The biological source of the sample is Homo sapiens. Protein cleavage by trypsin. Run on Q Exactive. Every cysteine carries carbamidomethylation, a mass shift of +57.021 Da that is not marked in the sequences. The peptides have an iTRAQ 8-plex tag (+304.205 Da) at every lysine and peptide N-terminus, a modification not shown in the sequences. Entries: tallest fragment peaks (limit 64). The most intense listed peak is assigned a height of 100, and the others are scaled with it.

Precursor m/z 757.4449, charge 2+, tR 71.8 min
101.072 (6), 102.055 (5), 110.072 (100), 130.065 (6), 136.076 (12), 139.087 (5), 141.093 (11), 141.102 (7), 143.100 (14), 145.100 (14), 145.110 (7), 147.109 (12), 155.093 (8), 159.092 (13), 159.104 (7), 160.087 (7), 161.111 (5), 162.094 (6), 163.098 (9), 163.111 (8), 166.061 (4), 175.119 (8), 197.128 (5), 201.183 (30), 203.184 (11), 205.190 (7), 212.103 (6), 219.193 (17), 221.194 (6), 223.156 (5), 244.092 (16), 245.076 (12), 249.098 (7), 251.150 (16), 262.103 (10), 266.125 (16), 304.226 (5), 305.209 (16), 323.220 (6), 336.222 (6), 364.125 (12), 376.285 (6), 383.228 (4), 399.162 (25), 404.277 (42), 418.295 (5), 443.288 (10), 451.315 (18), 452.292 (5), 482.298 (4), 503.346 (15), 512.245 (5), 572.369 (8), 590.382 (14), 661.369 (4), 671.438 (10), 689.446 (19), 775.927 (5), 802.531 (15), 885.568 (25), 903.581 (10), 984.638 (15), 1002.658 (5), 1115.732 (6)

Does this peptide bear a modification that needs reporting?
No, none.

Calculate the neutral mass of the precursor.
The calculation (m/z − 1.00728) × 2 returns 1512.875 Da.

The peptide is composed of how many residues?
The peptide has 11 residues.

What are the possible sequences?
VVSVLTVLHQD
P(correct): 99%

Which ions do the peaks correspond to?
y2 at 262.103; y3 at 399.162; y4 at 512.245; b1 at 404.277; b2 at 503.346; b3 at 590.382; b4 at 689.446; b5 at 802.531; b6 at 903.581; b7 at 1002.658; b8 at 1115.732; y2-H2O at 244.092; y2-NH3 at 245.076; b3-H2O at 572.369; b4-H2O at 671.438; b6-H2O at 885.568; b7-H2O at 984.638; a1 at 376.285; int. LH-CO at 223.156; int. LH at 251.150; int. HQ at 266.125; Q immonium at 101.072; H immonium at 110.072

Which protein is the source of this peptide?
Immunoglobulin gamma-1 heavy chain (P0DOX5), residues 304 to 314; number of other genes with the same peptide: 3.